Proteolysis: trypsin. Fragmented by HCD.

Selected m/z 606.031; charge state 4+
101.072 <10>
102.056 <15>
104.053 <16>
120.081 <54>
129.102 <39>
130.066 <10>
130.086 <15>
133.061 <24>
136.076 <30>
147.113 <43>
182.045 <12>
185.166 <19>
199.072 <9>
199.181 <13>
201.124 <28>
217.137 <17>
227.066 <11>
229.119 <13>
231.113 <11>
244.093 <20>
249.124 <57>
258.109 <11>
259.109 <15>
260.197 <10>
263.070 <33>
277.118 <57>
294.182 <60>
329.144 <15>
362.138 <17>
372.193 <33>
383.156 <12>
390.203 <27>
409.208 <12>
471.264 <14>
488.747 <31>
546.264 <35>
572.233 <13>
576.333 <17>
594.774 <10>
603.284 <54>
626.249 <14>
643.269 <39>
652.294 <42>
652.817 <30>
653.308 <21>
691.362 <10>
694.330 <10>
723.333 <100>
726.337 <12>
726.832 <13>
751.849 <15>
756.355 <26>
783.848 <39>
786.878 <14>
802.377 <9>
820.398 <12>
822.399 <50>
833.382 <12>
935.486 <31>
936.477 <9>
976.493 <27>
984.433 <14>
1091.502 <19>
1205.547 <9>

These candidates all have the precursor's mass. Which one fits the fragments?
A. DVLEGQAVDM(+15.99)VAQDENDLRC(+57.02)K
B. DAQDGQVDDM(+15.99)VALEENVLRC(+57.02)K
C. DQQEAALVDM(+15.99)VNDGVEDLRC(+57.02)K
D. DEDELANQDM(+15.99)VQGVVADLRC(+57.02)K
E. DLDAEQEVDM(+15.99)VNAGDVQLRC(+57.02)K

C, peptide DQQEAALVDM(+15.99)VNDGVEDLRC(+57.02)K. b and y ions that find a matching peak: 3 for A, 2 for B, 17 for C, 4 for D and 3 for E.

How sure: secure
Ion assignments: 101.072 imm(Q), 102.056 imm(E), 104.053 imm(M), 129.102 y1-H2O, 130.086 y1-NH3, 147.113 y1, 227.066 b2-NH3, 244.093 b2, 329.144 int(QEA), 362.138 int(VDM(+15.99)), 488.747 y8 2+, 546.264 y9 2+, 572.233 b5, 576.333 y4, 594.774 y10-NH3 2+, 603.284 y10 2+, 626.249 b6-NH3, 643.269 b6, 652.817 y11 2+, 691.362 y5, 726.337 y12 2+, 726.832 y12 2+ isotope, 751.849 y13-CH4SO 2+, 756.355 b7, 783.848 y13 2+, 820.398 y6, 833.382 y14 2+, 976.493 y8, 1205.547 y10